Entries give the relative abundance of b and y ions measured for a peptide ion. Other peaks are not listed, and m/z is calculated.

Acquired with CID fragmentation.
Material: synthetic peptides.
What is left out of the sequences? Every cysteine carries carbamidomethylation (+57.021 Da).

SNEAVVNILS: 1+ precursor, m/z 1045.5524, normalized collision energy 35
501.230 40 b5
545.329 50 y5
600.299 100 b6
644.398 20 y6
714.342 60 b7
715.435 20 y7
827.426 999 b8
844.477 20 y8
940.510 969 b9

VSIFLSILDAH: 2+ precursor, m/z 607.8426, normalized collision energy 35
187.108 32 b2
227.114 81 y2
300.192 48 b3
328.174 16 y6++
342.141 467 y3
384.716 16 y7++
447.260 193 b4
455.225 612 y4
458.250 16 y8++
514.792 274 y9++
558.308 161 y10++
560.344 403 b5
568.309 467 y5
647.376 64 b6
655.341 999 y6
760.460 113 b7
768.425 483 y7
873.544 226 b8
915.493 612 y8
988.571 48 b9
1028.578 210 y9
1115.609 64 y10

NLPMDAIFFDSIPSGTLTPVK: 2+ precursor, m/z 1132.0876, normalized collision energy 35
343.234 30 y3
444.282 40 y4
456.228 10 b4
557.366 20 y5
571.254 20 b5
642.292 50 b6
658.413 20 y6
681.369 30 y13++
715.435 20 y7
755.376 110 b7
802.467 40 y8
811.445 10 y15++
899.520 999 y9
902.444 110 b8
904.477 30 y17++
969.998 20 y18++
1012.604 100 y10
1018.524 480 y19++
1049.512 90 b9
1075.066 40 y20++
1099.636 170 y11
1164.539 60 b10
1214.663 200 y12
1251.571 70 b11
1361.731 210 y13
1364.656 220 b12
1461.708 20 b13
1508.800 330 y14
1548.740 10 b14
1621.884 60 y15
1692.921 50 y16
1706.809 10 b16
1807.948 10 y17
1819.894 10 b17
1920.941 30 b18

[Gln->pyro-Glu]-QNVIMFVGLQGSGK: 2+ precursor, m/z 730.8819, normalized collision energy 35
226.082 50 b2
291.166 30 y3
325.151 80 b3
348.188 110 y4
373.214 50 y8++
438.235 340 b4
446.748 30 y9++
476.246 130 y5
512.268 30 y10++
568.810 60 y11++
569.275 290 b5
589.330 130 y6
618.344 200 y12++
646.352 999 y7
675.366 130 y13++
716.344 480 b6
745.420 300 y8
815.412 599 b7
872.433 110 b8
892.489 490 y9
985.518 170 b9
1023.529 250 y10
1113.576 30 b10
1136.613 40 y11
1170.598 60 b11
1257.630 70 b12
1314.651 50 b13

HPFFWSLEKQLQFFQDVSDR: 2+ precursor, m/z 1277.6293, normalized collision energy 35
377.178 10 y3
476.246 110 y4
591.273 20 y5
715.335 20 b5
719.332 30 y6
866.400 60 y7
915.451 20 b7
920.465 20 y15++
1013.469 130 y8
1044.494 50 b8
1087.039 360 y17++
1141.527 90 y9
1160.573 999 y18++
1172.589 30 b9
1190.573 20 b19++
1209.100 519 y19++
1254.611 120 y10
1300.647 10 b10
1382.670 120 y11
1413.731 30 b11
1510.765 150 y12
1541.790 30 b12
1639.807 70 y13
1688.858 20 b13
1752.891 30 y14
1839.924 60 y15
1963.985 10 b15

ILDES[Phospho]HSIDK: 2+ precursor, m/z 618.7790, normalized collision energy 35
227.175 260 b2
262.140 230 y2
300.161 20 y5++
342.202 260 b3
375.224 70 y3
383.660 20 y6++
388.155 10 b6++
448.181 50 y7++
462.256 210 y4
471.245 90 b4
488.213 50 b8++
505.695 789 y8++
545.726 60 b9++
562.237 999 y9++
599.315 200 y5
766.313 180 y6
775.302 50 b6
862.334 60 b7
895.356 270 y7
975.418 100 b8
1010.383 639 y8
1090.445 200 b9
1123.467 40 y9